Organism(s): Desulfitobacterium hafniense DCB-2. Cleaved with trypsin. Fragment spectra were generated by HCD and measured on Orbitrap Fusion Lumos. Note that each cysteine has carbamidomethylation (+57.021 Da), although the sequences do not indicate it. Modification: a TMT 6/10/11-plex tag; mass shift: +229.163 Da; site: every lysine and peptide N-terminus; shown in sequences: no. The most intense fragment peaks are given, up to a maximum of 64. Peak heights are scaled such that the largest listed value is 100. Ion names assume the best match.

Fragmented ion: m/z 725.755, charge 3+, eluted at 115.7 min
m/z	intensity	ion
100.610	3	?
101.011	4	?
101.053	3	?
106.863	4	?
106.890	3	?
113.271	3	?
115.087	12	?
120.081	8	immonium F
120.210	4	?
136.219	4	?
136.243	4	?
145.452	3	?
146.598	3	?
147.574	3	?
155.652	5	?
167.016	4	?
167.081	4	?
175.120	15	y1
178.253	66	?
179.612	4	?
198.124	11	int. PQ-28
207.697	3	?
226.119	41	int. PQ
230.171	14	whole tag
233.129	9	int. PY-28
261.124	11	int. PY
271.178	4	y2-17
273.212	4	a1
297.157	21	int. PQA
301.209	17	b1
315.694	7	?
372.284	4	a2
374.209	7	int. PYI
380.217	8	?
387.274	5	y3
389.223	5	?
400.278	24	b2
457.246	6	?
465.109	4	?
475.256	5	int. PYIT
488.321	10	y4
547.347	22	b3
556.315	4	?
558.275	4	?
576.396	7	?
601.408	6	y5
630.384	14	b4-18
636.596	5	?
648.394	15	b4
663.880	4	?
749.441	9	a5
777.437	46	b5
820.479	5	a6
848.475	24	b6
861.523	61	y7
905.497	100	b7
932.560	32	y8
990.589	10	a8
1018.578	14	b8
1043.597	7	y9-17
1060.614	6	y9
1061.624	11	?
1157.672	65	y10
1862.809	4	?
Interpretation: AVFTEAGLPQAPYITVLR
Estimated probability: 99%
Alternatives: -
Elemental formula: C99[13C]4H164N23[15N]O27
Explained intensity: 75%
Taxon: Desulfitobacterium hafniense
Order taken from the database: P12-Y13, V16-L17